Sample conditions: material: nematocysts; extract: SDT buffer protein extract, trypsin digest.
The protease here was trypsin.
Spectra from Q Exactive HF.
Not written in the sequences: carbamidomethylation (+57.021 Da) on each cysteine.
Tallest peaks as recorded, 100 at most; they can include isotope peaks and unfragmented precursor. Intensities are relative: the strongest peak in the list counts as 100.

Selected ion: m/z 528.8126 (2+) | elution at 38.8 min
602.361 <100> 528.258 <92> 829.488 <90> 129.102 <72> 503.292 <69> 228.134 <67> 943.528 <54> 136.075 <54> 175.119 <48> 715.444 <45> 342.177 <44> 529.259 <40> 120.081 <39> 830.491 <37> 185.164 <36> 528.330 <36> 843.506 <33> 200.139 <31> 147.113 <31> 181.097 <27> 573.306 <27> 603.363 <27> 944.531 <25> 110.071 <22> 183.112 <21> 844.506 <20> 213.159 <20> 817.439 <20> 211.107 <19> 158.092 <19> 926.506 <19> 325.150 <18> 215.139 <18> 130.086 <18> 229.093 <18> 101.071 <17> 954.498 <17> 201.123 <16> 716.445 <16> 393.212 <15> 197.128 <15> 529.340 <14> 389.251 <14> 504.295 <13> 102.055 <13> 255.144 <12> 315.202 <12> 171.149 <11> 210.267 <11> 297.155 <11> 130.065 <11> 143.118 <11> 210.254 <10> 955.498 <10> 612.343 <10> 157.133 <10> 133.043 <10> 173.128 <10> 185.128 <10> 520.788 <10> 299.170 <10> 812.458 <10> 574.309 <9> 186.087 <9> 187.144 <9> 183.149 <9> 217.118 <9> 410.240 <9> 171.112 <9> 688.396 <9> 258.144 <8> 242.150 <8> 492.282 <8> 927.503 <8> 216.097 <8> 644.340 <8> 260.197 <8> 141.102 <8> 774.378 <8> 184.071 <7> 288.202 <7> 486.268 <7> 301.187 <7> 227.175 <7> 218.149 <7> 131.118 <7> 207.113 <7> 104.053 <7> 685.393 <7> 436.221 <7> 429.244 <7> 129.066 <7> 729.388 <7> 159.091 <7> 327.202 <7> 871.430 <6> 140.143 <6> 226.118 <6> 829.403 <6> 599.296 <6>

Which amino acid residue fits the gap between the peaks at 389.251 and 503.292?
The two peaks differ by 114.041; this matches asparagine (N), residue mass 114.043.

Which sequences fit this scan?
INNLVNTLR
How sure: secure, 99%

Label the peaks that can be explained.
ion	m/z
y1	175.119
y2	288.202
y3	389.251
y4	503.292
y5	602.361
y6	715.444
y7	829.488
y8	943.528
b2	228.134
b3	342.177
y1-NH3	158.092
y4-NH3	486.268
y7-NH3	812.458
y8-NH3	926.506
b2-NH3	211.107
b3-NH3	325.150
a2	200.139
internal NLV	327.202
y4 iso1	504.295
y5 iso1	603.363
y6 iso1	716.445
y7 iso1	830.491
y8-NH3 iso1	927.503
y8 iso1	944.531

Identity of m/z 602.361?
The m/z 602.361 peak is y5, meaning the last 5 residues (VNTLR), charge 1+.

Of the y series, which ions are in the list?
y1, y2, y3, y4, y5, y6, y7 and y8.

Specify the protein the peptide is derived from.
F-actin-uncapping protein LRRC16A-like isoform X1 (LOC116297813, A0A6P8I388, Actinia tenebrosa), residues 144 to 152.